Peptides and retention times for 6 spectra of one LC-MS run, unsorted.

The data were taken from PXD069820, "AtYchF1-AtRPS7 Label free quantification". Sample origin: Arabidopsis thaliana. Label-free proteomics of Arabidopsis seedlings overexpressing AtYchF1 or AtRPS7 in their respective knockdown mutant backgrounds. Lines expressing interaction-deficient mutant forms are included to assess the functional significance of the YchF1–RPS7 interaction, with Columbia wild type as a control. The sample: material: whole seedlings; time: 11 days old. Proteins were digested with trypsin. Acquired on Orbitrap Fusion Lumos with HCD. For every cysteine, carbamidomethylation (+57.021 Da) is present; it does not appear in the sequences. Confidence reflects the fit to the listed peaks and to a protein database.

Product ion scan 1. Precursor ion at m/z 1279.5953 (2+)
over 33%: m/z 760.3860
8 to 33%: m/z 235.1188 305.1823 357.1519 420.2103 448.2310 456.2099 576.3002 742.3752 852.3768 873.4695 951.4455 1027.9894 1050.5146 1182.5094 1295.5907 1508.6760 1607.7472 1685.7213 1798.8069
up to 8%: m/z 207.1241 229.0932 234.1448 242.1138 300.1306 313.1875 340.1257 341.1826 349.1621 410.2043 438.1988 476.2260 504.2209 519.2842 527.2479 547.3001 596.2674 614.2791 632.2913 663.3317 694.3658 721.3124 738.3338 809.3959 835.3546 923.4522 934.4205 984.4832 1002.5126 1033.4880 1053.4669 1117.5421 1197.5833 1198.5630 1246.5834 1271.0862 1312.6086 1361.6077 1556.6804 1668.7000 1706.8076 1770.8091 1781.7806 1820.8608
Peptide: NNAGFPHNVVFDEDEIPSGVDASK - 0.99
Matched peaks: 207.12 (int. PH-CO); 229.09 (b2); 234.14 (y2); 235.12 (int. PH); 242.11 (int. PSG); 300.13 (b3); 305.18 (y3); 313.19 (int. NVV); 340.13 (b4-NH3); 341.18 (int. PSGV); 349.16 (int. PHN); 357.15 (b4); 420.21 (y4); 448.23 (int. PHNV); 456.21 (int. PSGVD); 476.23 (a5); 504.22 (b5); 527.25 (int. PSGVDA); 547.30 (int. PHNVV); 576.30 (y6); 663.33 (y7); 694.37 (int. PHNVVF); 721.31 (b7-NH3); 738.33 (b7); 742.38 (y8-H2O); 760.39 (y8); 835.35 (b8-NH3); 852.38 (b8); 873.47 (y9); 923.45 (a9); 934.42 (b9-NH3); 951.45 (b9); 1002.51 (y10); 1027.99 (y19²⁺); 1033.49 (b10-NH3); 1050.51 (b10); 1117.54 (y11); 1197.58 (b11); 1246.58 (y12); 1271.09 (precursor-NH3²⁺); 1295.59 (b12-NH3); 1312.61 (b12); 1361.61 (y13); 1508.68 (y14); 1556.68 (b14); 1607.75 (y15); 1668.70 (b15-NH3); 1685.72 (b15); 1706.81 (y16); 1770.81 (a16); 1781.78 (b16-NH3); 1798.81 (b16); 1820.86 (y17)
RT: 45.8 min

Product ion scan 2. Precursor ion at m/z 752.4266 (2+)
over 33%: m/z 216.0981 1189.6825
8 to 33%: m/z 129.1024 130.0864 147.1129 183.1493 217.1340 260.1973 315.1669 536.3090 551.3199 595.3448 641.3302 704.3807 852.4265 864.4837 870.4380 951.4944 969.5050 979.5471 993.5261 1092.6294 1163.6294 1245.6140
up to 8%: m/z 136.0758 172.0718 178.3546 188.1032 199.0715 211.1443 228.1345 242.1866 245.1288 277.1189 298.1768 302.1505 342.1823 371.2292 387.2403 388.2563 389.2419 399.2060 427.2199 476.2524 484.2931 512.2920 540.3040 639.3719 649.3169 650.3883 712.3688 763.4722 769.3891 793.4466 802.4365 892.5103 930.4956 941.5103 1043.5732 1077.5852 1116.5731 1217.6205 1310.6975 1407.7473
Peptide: TNVPLSELVYGALK - 0.99
Matched peaks: 129.10 (y1-H2O); 130.09 (y1-NH3); 136.08 (imm. Y); 147.11 (y1); 183.15 (int. PL-CO); 188.10 (a2); 199.07 (b2-NH3); 211.14 (int. PL); 216.10 (b2); 242.19 (y2-H2O); 260.20 (y2); 298.18 (int. PLS); 315.17 (b3); 371.23 (y4-NH3); 388.26 (y4); 427.22 (int. PLSE); 540.30 (int. PLSEL); 551.32 (y5); 595.34 (y11²⁺); 639.37 (int. PLSELV); 650.39 (y6); 763.47 (y7); 892.51 (y8); 979.55 (y9); 1092.63 (y10); 1189.68 (y11)
RT: 57.6 min

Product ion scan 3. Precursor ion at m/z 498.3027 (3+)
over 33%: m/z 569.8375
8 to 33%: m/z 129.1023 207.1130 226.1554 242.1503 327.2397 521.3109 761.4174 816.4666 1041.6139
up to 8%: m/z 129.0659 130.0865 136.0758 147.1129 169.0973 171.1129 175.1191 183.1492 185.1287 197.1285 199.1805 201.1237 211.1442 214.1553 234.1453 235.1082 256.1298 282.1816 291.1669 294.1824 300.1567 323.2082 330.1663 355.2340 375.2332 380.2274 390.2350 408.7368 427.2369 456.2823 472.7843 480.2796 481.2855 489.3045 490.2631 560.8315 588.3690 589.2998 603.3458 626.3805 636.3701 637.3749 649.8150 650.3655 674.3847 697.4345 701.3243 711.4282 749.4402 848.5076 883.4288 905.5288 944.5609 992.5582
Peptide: AGLIPPKPMVVVGSK - 0.99
Matched peaks: 129.07 (b2); 129.10 (y1-H2O); 130.09 (y1-NH3); 147.11 (y1); 171.11 (int. GL); 183.15 (int. IP-CO); 211.14 (int. IP); 214.16 (a3); 226.16 (int. PK); 234.15 (y2); 242.15 (b3); 291.17 (y3); 323.21 (int. PPK); 327.24 (a4); 355.23 (b4); 390.24 (y4); 408.74 (y8²⁺); 427.24 (int. PMVV); 472.78 (y9²⁺); 489.30 (y5); 521.31 (y10²⁺); 560.83 (y11-H2O²⁺); 569.84 (y11²⁺); 588.37 (y6); 626.38 (y12²⁺); 650.37 (int. PPKPMV); 711.43 (y14²⁺); 816.47 (y8); 905.53 (b9); 944.56 (y9); 1041.61 (y10)
RT: 36.1 min

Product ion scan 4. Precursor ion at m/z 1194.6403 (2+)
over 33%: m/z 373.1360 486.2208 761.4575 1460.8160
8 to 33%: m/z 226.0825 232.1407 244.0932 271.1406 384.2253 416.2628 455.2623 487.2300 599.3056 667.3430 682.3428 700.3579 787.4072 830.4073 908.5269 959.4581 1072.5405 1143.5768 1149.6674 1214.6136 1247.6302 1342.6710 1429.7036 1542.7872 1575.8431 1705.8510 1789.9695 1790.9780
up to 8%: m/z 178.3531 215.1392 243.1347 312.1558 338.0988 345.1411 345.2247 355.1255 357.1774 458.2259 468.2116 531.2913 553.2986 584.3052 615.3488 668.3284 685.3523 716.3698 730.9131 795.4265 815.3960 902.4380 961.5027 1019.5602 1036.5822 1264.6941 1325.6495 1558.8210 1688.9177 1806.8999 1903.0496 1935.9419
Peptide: (ac)-SNELLTIDPVDLQFPFELKK - 0.99
Matched peaks: 215.14 (int. LT); 226.08 (b2-H2O); 243.13 (int. EL); 244.09 (b2); 312.16 (int. DPV); 345.14 (a3); 355.13 (b3-H2O); 357.18 (int. NEL); 373.14 (b3); 458.23 (a4); 468.21 (b4-H2O); 486.22 (b4); 553.30 (int. PVDLQ); 599.31 (b5); 615.35 (int. PFELK); 682.34 (b6-H2O); 700.36 (b6); 730.91 (y12²⁺); 761.46 (y6); 795.43 (b7-H2O); 908.53 (y7); 1019.56 (y8-NH3); 1036.58 (y8); 1149.67 (y9); 1264.69 (y10); 1460.82 (y12); 1558.82 (y13-NH3); 1575.84 (y13); 1688.92 (y14); 1789.97 (y15); 1790.98 (y15 M+1); 1903.05 (y16)
RT: 63.2 min

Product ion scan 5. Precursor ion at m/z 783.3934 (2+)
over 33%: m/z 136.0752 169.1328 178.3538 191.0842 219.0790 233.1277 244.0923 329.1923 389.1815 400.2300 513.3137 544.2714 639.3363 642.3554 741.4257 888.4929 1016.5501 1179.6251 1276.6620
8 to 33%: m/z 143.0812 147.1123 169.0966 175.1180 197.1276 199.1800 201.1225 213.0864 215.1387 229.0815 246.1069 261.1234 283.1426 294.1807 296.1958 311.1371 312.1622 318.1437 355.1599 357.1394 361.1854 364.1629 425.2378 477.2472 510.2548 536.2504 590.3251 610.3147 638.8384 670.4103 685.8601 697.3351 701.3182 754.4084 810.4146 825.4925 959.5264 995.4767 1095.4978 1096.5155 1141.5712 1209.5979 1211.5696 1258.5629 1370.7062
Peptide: SMAPYGAFVEIAPGR - 0.99
Matched peaks: 136.08 (imm. Y); 169.10 (int. AP); 175.12 (y1); 191.08 (a2); 219.08 (b2); 233.13 (int. PY-CO); 261.12 (int. PY); 312.16 (y3-NH3); 318.14 (int. PYG); 329.19 (y3); 389.18 (int. APYG); 400.23 (y4); 513.31 (y5); 536.25 (int. PYGAF); 638.84 (y12²⁺); 639.34 (y12²⁺ M+1); 642.36 (y6); 741.43 (y7); 888.49 (y8); 959.53 (y9); 1016.55 (y10); 1276.66 (y12)
RT: 51.1 min

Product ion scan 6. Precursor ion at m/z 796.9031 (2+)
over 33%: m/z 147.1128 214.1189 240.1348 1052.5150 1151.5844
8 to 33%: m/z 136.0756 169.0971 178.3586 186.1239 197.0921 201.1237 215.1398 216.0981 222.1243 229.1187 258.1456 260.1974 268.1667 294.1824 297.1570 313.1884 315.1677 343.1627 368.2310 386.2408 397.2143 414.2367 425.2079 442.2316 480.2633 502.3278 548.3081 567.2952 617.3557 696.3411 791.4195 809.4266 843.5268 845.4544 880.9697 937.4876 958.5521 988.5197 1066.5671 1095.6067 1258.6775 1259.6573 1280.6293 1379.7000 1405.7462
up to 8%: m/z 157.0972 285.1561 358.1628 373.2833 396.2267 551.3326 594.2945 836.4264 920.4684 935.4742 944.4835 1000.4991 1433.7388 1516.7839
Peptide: VNVEVDQIESWFK - 0.99
Matched peaks: 147.11 (y1); 186.12 (a2); 197.09 (b2-NH3); 201.12 (int. VE-CO); 214.12 (b2); 229.12 (int. VE); 294.18 (y2); 313.19 (b3); 343.16 (int. NVE); 425.21 (b4-NH3); 442.23 (b4); 480.26 (y3); 567.30 (y4); 696.34 (y5); 791.42 (y6-H2O); 809.43 (y6); 920.47 (y7-NH3); 937.49 (y7); 1052.52 (y8); 1151.58 (y9); 1280.63 (y10); 1379.70 (y11)
Likely interfering peptide: EKGVSQAGVQFYHDLIDELIK/3 at m/z 797.08, with 258.15 (b2); 260.20 (y2); 315.17 (b3); 373.28 (y3); 414.24 (b4); 502.33 (y4); 617.36 (y5); 843.53 (y7); 958.55 (y8); 1095.61 (y9); 1258.68 (y10); 1405.75 (y11)
RT: 58.1 min